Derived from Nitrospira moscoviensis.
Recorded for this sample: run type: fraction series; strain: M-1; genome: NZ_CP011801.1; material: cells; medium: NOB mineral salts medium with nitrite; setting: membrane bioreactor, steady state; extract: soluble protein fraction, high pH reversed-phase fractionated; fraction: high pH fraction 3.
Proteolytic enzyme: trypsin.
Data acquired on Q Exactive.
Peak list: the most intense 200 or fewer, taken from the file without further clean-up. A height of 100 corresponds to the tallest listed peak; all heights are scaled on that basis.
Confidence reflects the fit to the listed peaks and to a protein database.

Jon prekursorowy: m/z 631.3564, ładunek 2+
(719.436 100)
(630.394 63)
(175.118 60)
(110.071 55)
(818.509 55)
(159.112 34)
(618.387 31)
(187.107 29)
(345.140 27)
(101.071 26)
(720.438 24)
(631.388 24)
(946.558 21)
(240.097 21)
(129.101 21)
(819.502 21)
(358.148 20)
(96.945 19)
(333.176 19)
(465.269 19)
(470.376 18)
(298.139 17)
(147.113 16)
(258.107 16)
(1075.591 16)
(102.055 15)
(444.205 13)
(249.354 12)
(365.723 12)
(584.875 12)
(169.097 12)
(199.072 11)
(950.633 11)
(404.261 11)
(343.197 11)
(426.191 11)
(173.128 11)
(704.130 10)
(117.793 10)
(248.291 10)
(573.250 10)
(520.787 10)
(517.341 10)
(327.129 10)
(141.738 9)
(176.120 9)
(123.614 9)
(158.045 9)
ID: VSEQVTTLTKR (near certain)
Chemical formula: C53H96N16O19 | Theoretical neutral mass: 1260.7038 Da | Precursor error: -4.4 ppm | Matched intensity: 58% | Cleavages seen: 8 of 10 | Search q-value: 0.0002 | Protein: Integration host factor (IHF), DNA-binding protein, beta subunit (ihfB, A0A0K2G866) | Protein positions: 10-20 | Order taken from the database: V1-S2, T9-K10
Annotated peaks: 101.071 (immonium Q), 102.055 (immonium E), 159.112 (a2), 169.097 (b2-H2O), 175.118 (y1), 176.120 (y1 M+1), 187.107 (b2), 240.097 (int. EQ-H2O), 258.107 (int. EQ), 298.139 (b3-H2O), 327.129 (int. SEQ-H2O), 345.140 (int. SEQ), 404.261 (y3), 426.191 (b4-H2O), 444.205 (b4), 465.269 (y8-NH3^2), 517.341 (y4), 618.387 (y5), 719.436 (y6), 720.438 (y6 M+1), 818.509 (y7), 946.558 (y8), 1075.591 (y9)